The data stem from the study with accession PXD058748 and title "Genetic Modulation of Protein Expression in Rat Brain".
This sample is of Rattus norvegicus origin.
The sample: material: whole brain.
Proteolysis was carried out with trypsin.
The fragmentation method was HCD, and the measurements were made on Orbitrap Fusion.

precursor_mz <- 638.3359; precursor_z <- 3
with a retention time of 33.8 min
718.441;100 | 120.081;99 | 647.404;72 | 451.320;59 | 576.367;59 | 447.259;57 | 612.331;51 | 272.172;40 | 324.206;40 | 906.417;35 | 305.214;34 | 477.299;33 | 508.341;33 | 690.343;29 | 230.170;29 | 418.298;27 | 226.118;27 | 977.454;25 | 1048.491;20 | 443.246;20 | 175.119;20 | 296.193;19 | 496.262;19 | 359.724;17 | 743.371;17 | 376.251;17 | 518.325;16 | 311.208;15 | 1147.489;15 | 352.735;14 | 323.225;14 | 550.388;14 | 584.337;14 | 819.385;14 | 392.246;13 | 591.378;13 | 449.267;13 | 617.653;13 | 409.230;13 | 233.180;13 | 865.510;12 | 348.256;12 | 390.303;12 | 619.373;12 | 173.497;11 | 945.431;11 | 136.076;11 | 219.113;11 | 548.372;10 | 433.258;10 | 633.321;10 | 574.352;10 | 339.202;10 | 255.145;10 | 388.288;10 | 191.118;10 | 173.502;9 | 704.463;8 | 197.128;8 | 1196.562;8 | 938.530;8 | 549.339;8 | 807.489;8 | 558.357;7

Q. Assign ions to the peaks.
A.
175.119 → y1
272.172 → y2
409.230 → y3
496.262 → y4
633.321 → y5
690.343 → y6
819.385 → y7
906.417 → y8
977.454 → y9
1048.491 → y10
376.251 → b1
477.299 → b2
576.367 → b3
647.404 → b4
718.441 → b5
865.510 → b6
255.145 → y2-NH3
558.357 → b3-H2O
348.256 → a1
548.372 → a3
191.118 → internal-AF-CO
219.113 → internal-AF
120.081 → immonium F
305.214 → cleaved tag

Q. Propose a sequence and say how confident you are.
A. [TMTpro]-ATVAAFAASEGHSHPR
Assignment confidence: confident
Alternative assignments: nothing close